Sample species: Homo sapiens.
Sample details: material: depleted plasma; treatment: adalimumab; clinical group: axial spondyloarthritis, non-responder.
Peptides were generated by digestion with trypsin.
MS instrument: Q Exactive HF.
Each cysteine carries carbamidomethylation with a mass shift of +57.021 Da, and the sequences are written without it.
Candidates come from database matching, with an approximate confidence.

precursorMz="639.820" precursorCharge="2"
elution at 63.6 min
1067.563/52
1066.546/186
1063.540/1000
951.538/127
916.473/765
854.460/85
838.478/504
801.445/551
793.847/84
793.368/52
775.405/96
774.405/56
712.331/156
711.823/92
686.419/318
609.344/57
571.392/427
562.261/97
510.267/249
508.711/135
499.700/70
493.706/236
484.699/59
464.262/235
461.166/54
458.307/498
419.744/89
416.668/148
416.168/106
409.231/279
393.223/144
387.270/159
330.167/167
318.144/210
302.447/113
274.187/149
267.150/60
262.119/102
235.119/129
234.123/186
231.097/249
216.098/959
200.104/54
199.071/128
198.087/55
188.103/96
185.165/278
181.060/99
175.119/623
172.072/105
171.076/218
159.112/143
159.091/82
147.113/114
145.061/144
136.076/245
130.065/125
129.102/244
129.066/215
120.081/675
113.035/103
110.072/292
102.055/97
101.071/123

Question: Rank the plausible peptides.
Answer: TNFDN[Deamidated]DIALVR
Reliability: 99%

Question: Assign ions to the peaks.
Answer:
120.081  F immonium
175.119  y1
188.103  a2
198.087  b2-H2O
199.071  b2-NH3
216.098  b2
234.123  int. NF-CO
262.119  int. NF
274.187  y2
387.270  y3
458.307  y4
461.166  b4-NH3
571.392  y5
686.419  y6
801.445  y7
916.473  y8
1063.540  y9

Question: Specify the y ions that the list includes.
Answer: y1, y2, y3, y4, y5, y6, y7, y8 and y9.

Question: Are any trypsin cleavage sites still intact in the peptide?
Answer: Zero missed sites.

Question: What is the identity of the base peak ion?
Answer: The peak at m/z 1063.540 is assigned to y9, which represents the last 9 residues (FDNDIALVR), charge 1+.